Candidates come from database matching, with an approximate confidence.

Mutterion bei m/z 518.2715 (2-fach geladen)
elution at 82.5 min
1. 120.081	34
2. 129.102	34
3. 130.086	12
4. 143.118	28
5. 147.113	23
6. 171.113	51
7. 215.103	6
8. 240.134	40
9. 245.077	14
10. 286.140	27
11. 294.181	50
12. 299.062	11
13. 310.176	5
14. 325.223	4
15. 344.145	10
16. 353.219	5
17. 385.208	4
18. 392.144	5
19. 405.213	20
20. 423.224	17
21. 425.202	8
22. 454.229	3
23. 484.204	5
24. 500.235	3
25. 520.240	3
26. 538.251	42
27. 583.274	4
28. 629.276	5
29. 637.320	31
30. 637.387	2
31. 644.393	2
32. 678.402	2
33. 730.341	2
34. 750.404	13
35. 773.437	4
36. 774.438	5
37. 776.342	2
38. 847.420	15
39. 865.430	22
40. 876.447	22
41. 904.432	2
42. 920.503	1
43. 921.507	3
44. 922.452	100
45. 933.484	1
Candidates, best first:
#1 LGS(fo)LVDEFK: fairly high, 90%
Elemental formula: C47H74N10O16
Monoisotopic mass: 1034.5284 Da
Matched intensity: 80%
Marked peaks:
1. 120.081	34 Imm-F
2. 129.102	34 y1-H2O
3. 130.086	12 y1-NH3
4. 143.118	28 a2
5. 147.113	23 y1
6. 171.113	51 b2
7. 215.103	6 int. VD
8. 240.134	40 unassigned
9. 245.077	14 int. DE
10. 286.140	27 b3
11. 294.181	50 y2
12. 299.062	11 unassigned
13. 310.176	5 unassigned
14. 325.223	4 unassigned
15. 344.145	10 int. VDE
16. 353.219	5 unassigned
17. 385.208	4 int. GS(fo)LV
18. 392.144	5 int. DEF
19. 405.213	20 y3-H2O
20. 423.224	17 y3
21. 425.202	8 unassigned
22. 454.229	3 unassigned
23. 484.204	5 unassigned
24. 500.235	3 unassigned
25. 520.240	3 y4-H2O
26. 538.251	42 y4
27. 583.274	4 unassigned
28. 629.276	5 unassigned
29. 637.320	31 y5
30. 637.387	2 unassigned
31. 644.393	2 unassigned
32. 678.402	2 unassigned
33. 730.341	2 unassigned
34. 750.404	13 y6
35. 773.437	4 unassigned
36. 774.438	5 unassigned
37. 776.342	2 unassigned
38. 847.420	15 y7-H2O
39. 865.430	22 y7
40. 876.447	22 unassigned
41. 904.432	2 unassigned
42. 920.503	1 unassigned
43. 921.507	3 unassigned
44. 922.452	100 y8
45. 933.484	1 unassigned

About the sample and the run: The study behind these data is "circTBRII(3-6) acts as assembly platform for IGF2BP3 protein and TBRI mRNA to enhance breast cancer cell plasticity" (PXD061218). Sample source (organism): Homo sapiens. Sample conditions: strain: MDA-MB-231; material: cell lysate; extract: RNA pull-down with biotinylated antisense probe, on-bead tryptic digest. The enzyme used for digestion was trypsin. MS instrument: Orbitrap Exploris 480 | fragmentation: HCD.